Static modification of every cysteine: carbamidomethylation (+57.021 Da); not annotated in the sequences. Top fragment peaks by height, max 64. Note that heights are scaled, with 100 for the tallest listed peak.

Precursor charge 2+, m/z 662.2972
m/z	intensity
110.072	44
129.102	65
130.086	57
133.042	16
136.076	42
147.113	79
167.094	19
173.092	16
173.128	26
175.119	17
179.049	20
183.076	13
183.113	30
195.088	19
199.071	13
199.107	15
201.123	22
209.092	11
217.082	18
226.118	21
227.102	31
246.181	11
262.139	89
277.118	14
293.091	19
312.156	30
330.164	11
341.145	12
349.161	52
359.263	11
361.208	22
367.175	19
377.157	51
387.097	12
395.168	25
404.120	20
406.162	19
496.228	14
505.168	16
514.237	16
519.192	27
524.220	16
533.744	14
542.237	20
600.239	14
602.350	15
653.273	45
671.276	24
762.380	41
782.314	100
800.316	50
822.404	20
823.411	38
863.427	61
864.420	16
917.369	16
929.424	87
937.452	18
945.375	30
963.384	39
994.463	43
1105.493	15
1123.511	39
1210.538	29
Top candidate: EAGHFEEYVDK - 99%
Elemental formula: C59H82N14O21; Theoretical neutral mass: 1322.5779 Da; Precursor error: +1.5 ppm; Intensity explained: 58%; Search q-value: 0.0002; Protein's organism: Apis mellifera; Precursor neutral mass: 1322.580 Da; Order taken from the database: E1-A2
Fragment matches: 110.072 -> imm. H, 129.102 -> y1-H2O+, 130.086 -> y1-NH3+, 136.076 -> imm. Y, 147.113 -> y1+, 167.094 -> int. GH-CO, 173.092 -> a2+, 183.076 -> b2-H2O+, 195.088 -> int. GH, 262.139 -> y2+, 277.118 -> int. FE, 361.208 -> y3+, 367.175 -> a4+, 377.157 -> b4-H2O+, 395.168 -> b4+, 406.162 -> int. FEE, 514.237 -> a5+, 524.220 -> b5-H2O+, 533.744 -> y8++, 542.237 -> b5+, 653.273 -> b6-H2O+, 671.276 -> b6+, 782.314 -> b7-H2O+, 800.316 -> b7+, 929.424 -> y7+, 945.375 -> b8-H2O+, 963.384 -> b8+, 1105.493 -> y9-H2O+, 1123.511 -> y9+
Likely interfering peptide: LSEMTCNELVK, charge 2, m/z 662.32; its peaks: 201.123 -> b2+, 246.181 -> y2+, 330.164 -> b3+, 359.263 -> y3+, 602.350 -> y5+, 762.380 -> y6+, 863.427 -> y7+, 994.463 -> y8+, 1210.538 -> y10+

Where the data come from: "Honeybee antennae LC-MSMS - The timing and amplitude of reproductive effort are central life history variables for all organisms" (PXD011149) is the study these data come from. Sample from Apis mellifera. Nurse bee antennae homogenized in liquid nitrogen, urea/thiourea/CHAPS lysis, trypsin digestion, high pH reversed-phase fractionation into 7 fractions; nano-LC-MS/MS on Q Exactive HF with EASY-nLC 1200; label-free quantification in PEAKS. Enzymatic digestion was performed using trypsin.